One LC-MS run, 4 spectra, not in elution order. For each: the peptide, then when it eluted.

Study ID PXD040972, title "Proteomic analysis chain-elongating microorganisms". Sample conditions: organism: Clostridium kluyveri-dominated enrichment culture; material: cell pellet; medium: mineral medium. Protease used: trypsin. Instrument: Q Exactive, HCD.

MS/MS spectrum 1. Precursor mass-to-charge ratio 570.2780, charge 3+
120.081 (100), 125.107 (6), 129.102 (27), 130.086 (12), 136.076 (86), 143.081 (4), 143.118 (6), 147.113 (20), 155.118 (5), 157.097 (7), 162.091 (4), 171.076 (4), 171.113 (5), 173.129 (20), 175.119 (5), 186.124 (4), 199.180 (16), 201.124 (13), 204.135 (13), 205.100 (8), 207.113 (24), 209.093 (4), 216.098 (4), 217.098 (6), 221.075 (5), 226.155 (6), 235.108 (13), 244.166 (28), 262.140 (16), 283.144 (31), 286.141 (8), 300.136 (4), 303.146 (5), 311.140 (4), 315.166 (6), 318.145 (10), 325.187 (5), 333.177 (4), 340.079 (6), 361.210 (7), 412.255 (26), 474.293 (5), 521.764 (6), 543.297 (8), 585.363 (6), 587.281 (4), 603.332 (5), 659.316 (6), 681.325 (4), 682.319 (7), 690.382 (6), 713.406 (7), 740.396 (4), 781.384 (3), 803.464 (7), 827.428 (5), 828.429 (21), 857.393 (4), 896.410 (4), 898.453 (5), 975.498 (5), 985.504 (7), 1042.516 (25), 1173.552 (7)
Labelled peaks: 120.081 F immonium | 129.102 y1-H2O | 130.086 y1-NH3 | 147.113 y1 | 173.129 a2 | 201.124 b2 | 216.098 internal GSA | 262.140 y2 | 361.210 y3 | 474.293 y4 | 521.764 y10(2+) | 587.281 y11(2+) | 603.332 y5 | 681.325 y13(2+) | 740.396 y6 | 827.428 y7 | 898.453 y8 | 985.504 y9 | 1042.516 y10 | 1173.552 y11
Putative peptide: LSFSTMGSASHELVDK
Probability: 99%
Recorded at 72.2 min

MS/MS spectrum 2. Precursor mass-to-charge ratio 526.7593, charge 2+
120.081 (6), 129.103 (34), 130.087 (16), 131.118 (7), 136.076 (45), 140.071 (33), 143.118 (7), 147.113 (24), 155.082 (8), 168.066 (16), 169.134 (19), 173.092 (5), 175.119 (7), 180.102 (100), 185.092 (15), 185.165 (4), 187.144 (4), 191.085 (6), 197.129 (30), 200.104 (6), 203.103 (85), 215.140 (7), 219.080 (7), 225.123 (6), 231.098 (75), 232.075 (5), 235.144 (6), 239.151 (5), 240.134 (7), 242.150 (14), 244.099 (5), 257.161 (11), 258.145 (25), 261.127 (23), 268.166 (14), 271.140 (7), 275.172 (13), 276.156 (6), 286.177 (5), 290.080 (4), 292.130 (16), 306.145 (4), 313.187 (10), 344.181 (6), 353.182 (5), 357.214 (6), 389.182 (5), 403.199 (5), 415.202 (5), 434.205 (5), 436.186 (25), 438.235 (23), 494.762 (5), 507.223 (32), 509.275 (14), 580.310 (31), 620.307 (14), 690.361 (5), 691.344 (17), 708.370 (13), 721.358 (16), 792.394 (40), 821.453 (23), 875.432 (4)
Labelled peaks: 129.103 y1-H2O | 130.087 y1-NH3 | 147.113 y1 | 197.129 b2-CH4SO | 258.145 y2-H2O | 261.127 b2 | 268.166 b3-CH4SO | 276.156 y2 | 286.177 internal ATI | 357.214 internal ATIA | 415.202 b4-H2O | 436.186 y3 | 494.762 precursor-CH4SO(2+) | 507.223 y4 | 620.307 y5 | 721.358 y6 | 792.394 y7 | 875.432 y8-CH4SO
Putative peptide: LM[+15.9949]ATIAC[+57.0215]EK
Probability: 99%
Recorded at 22.3 min

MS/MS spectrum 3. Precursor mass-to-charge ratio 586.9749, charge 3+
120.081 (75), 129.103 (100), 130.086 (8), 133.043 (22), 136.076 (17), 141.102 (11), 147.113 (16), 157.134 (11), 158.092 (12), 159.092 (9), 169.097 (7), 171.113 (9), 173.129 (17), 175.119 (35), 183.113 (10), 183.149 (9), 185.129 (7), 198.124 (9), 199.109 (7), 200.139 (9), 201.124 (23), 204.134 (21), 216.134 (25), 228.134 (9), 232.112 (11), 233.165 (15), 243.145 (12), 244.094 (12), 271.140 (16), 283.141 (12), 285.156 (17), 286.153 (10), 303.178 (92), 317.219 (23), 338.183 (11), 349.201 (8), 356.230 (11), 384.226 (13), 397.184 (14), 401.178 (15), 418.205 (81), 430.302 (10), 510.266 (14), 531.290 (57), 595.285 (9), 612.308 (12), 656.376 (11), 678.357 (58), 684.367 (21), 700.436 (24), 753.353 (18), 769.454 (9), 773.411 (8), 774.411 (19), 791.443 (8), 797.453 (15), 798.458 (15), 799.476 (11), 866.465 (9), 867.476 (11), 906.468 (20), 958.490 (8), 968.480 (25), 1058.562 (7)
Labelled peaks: 120.081 F immonium | 141.102 internal PA-CO | 158.092 y1-NH3 | 169.097 internal PA | 175.119 y1 | 198.124 b2-H2O | 199.109 b2-NH3 | 200.139 internal NL-CO | 216.134 b2 | 228.134 internal NL | 244.094 internal QD | 283.141 internal PAN | 286.153 y3-NH3 | 303.178 y3 | 356.230 a4 | 384.226 b4 | 397.184 internal PANN | 401.178 y4-NH3 | 418.205 y4 | 510.266 internal PANNL | 531.290 y5 | 595.285 b6-NH3 | 612.308 b6 | 678.357 y6 | 774.411 y7-NH3 | 791.443 y7 | 906.468 y8 | 968.480 b9
Putative peptide: SKPANNLQDIFLN[+0.9840]GAR
Probability: 98%
Recorded at 76.3 min

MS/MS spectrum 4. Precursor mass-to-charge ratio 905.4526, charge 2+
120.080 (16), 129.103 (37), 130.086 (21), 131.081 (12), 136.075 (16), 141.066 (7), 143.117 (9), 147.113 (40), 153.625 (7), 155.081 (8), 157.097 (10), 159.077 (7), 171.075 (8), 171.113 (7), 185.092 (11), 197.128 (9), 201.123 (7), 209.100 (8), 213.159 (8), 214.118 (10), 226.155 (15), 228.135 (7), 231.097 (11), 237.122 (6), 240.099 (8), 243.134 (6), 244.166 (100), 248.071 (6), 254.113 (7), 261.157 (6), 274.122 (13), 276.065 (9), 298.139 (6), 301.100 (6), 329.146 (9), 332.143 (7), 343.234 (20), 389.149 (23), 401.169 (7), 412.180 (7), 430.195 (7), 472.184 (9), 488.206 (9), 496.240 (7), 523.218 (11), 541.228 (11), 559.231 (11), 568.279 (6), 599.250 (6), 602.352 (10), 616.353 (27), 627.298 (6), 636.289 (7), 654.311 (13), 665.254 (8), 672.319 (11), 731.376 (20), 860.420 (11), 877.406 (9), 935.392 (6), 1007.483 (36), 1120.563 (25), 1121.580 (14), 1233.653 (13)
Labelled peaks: 120.080 F immonium | 129.103 y1-H2O | 130.086 y1-NH3 | 131.081 a2 | 141.066 b2-H2O | 147.113 y1 | 159.077 b2 | 197.128 internal VP | 213.159 internal IV | 226.155 y2-H2O | 231.097 internal TE | 243.134 internal EL | 244.166 y2 | 248.071 internal N[+0.9840]C[+57.0215]-CO | 274.122 internal C[+57.0215]I | 276.065 internal N[+0.9840]C[+57.0215] | 329.146 b4-H2O | 332.143 internal TTE | 343.234 y3 | 389.149 internal N[+0.9840]C[+57.0215]I | 430.195 b5-H2O | 559.231 b6-H2O | 616.353 y5 | 672.319 b7-H2O | 731.376 y6 | 860.420 y7 | 1007.483 y8 | 1120.563 y9 | 1233.653 y10
Putative peptide: ASSTTELIFEN[+0.9840]C[+57.0215]IVPK
Probability: 99%
Recorded at 97.8 min